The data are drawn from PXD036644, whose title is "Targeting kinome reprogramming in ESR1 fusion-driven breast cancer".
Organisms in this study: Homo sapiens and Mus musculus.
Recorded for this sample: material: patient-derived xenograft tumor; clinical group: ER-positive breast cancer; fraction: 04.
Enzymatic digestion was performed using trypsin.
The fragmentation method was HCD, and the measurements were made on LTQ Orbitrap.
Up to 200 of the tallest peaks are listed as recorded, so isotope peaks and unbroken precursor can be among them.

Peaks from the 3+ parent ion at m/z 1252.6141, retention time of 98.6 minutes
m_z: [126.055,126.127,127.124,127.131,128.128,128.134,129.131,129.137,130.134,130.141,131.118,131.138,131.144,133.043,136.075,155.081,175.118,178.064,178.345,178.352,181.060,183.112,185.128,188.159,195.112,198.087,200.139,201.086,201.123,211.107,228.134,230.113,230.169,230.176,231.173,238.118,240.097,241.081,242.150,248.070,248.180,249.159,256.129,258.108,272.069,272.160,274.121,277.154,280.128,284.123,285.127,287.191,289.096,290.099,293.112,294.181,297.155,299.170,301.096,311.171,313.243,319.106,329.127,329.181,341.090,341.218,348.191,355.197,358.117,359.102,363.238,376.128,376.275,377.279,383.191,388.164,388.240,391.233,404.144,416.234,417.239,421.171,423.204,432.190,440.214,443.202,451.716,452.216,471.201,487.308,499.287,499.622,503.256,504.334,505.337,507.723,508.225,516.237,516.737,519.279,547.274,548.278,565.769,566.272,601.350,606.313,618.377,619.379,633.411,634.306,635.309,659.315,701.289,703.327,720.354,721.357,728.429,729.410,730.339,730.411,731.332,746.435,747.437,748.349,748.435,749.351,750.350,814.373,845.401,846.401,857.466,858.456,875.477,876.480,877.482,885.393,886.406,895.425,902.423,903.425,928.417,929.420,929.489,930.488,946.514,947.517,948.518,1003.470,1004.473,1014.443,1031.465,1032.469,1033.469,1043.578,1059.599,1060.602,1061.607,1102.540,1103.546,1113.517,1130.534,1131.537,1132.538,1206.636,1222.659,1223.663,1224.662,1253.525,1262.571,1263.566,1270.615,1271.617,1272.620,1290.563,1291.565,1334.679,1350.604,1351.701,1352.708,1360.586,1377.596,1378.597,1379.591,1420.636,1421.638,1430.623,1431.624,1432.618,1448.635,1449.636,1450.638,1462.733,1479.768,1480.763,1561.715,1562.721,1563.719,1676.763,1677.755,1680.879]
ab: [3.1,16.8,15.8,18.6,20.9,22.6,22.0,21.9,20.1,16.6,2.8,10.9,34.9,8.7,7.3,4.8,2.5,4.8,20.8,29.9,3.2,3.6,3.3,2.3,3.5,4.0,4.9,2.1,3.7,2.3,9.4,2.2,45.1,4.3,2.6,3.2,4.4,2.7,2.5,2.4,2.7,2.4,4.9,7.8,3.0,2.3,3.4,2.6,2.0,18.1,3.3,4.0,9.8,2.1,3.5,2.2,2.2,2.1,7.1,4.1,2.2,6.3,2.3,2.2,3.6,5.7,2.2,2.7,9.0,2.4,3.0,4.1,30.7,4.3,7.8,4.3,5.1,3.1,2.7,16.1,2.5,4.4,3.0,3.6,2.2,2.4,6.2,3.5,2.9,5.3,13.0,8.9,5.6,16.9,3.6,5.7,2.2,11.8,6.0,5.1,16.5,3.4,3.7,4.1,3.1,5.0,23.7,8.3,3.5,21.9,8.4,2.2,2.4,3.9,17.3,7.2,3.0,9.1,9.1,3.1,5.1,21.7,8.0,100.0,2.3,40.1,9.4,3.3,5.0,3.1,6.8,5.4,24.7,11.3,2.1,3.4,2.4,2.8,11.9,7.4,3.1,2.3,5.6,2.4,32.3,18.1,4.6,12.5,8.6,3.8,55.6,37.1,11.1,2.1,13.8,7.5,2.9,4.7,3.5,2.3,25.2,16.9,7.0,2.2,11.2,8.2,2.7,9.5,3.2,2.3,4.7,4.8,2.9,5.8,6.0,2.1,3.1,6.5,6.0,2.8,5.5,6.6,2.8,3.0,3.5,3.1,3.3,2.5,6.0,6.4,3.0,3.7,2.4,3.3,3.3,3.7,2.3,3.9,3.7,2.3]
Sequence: [TMT6plex]-GEMSNPGEVC[Carbamidomethyl]SALNLC[Carbamidomethyl]QSLQEYLAEQNQK[TMT6plex]
Confidence in the match: highly likely
Not ruled out: none in contention
Mods: a TMT 6/10/11-plex tag on the N-terminus, carbamidomethylation on C10, carbamidomethylation on C16 and a TMT 6/10/11-plex tag on K29 | Elemental formula: C151[13C]8H257N41[15N]2O55S3 | Calculated monoisotopic mass: 3754.8006 Da | Mass error: +5.3 ppm | Explained intensity: 83% | Cleavages seen: 23 of 28 | Taxon: Mus musculus
Marked peaks: [(376.28, "y1 +K[TMT6plex]"), (504.33, "y2 +Q"), (618.38, "y3 +N"), (746.44, "y4 +Q"), (875.48, "y5 +E"), (946.51, "y6 +A"), (1059.60, "y7 +L"), (1222.66, "y8 +Y"), (1351.70, "y9 +E"), (1479.77, "y10 +Q"), (287.19, "b1 +[TMT6plex]-G"), (416.23, "b2 +E"), (547.27, "b3 +M"), (634.31, "b4 +S"), (748.35, "b5 +N"), (845.40, "b6 +P"), (902.42, "b7 +G"), (1031.47, "b8 +E"), (1130.53, "b9 +V"), (1290.56, "b10 +C[Carbamidomethyl]"), (1377.60, "b11 +S"), (1448.64, "b12 +A"), (1561.72, "b13 +L"), (487.31, "y2-NH3"), (601.35, "y3-NH3"), (728.43, "y4-H2O"), (729.41, "y4-NH3"), (857.47, "y5-H2O"), (858.46, "y5-NH3"), (929.49, "y6-NH3"), (1334.68, "y9-NH3"), (1462.73, "y10-NH3"), (730.34, "b5-H2O"), (885.39, "b7-NH3"), (1014.44, "b8-NH3"), (1113.52, "b9-NH3"), (1430.62, "b12-H2O"), (388.24, "a2"), (519.28, "a3"), (606.31, "a4"), (720.35, "a5"), (1003.47, "a8"), (1102.54, "a9"), (1262.57, "a10"), (1420.64, "a12"), (155.08, "PG internal"), (183.11, "SL-H2O internal"), (185.13, "AL internal"), (200.14, "LN-CO internal"), (201.09, "AE internal"), (201.12, "SL internal"), (228.13, "LN internal"), (230.11, "QE-CO internal"), (240.10, "QE-H2O internal"), (242.15, "LQ internal"), (248.07, "C[Carbamidomethyl]S internal"), (249.16, "YL-CO internal"), (258.11, "QE internal"), (272.16, "SAL internal"), (274.12, "LC[Carbamidomethyl] internal"), (277.15, "YL internal"), (284.12, "PGE internal"), (289.10, "C[Carbamidomethyl]Q internal"), (293.11, "EY internal"), (299.17, "ALN internal"), (301.10, "C[Carbamidomethyl]SA-H2O internal"), (311.17, "QSL-H2O internal"), (319.11, "C[Carbamidomethyl]SA internal"), (329.18, "QSL internal"), (341.22, "LNL internal"), (348.19, "YLA internal"), (358.12, "C[Carbamidomethyl]QS-H2O internal"), (376.13, "C[Carbamidomethyl]QS internal"), (383.19, "PGEV internal"), (388.16, "NLC[Carbamidomethyl] internal"), (421.17, "QEY internal"), (432.19, "C[Carbamidomethyl]SAL internal"), (133.04, "immonium C(cam)"), (136.08, "immonium Y"), (230.17, "whole tag"), (126.13, "reporter ion"), (127.12, "reporter ion"), (127.13, "reporter ion"), (128.13, "reporter ion"), (128.13, "reporter ion"), (129.13, "reporter ion"), (129.14, "reporter ion"), (130.13, "reporter ion"), (130.14, "reporter ion"), (131.14, "reporter ion"), (131.14, "reporter ion"), (231.17, "whole tag iso1"), (285.13, "PGE internal iso1"), (290.10, "C[Carbamidomethyl]Q internal iso1"), (377.28, "y1 iso1"), (417.24, "b2 iso1"), (505.34, "y2 iso1"), (548.28, "b3 iso1"), (619.38, "y3 iso1"), (635.31, "b4 iso1"), (721.36, "a5 iso1"), (730.41, "y4-NH3 iso1"), (747.44, "y4 iso1"), (748.44, "y4 iso2"), (749.35, "b5 iso1"), (750.35, "b5 iso2"), (846.40, "b6 iso1"), (876.48, "y5 iso1"), (877.48, "y5 iso2"), (903.43, "b7 iso1"), (930.49, "y6-NH3 iso1"), (947.52, "y6 iso1"), (948.52, "y6 iso2"), (1004.47, "a8 iso1"), (1032.47, "b8 iso1"), (1033.47, "b8 iso2"), (1060.60, "y7 iso1"), (1061.61, "y7 iso2"), (1103.55, "a9 iso1"), (1131.54, "b9 iso1"), (1132.54, "b9 iso2"), (1223.66, "y8 iso1"), (1224.66, "y8 iso2"), (1263.57, "a10 iso1"), (1291.57, "b10 iso1"), (1352.71, "y9 iso1"), (1378.60, "b11 iso1"), (1379.59, "b11 iso2"), (1421.64, "a12 iso1"), (1431.62, "b12-H2O iso1"), (1432.62, "b12-H2O iso2"), (1449.64, "b12 iso1"), (1450.64, "b12 iso2"), (1480.76, "y10 iso1"), (1562.72, "b13 iso1"), (1563.72, "b13 iso2")]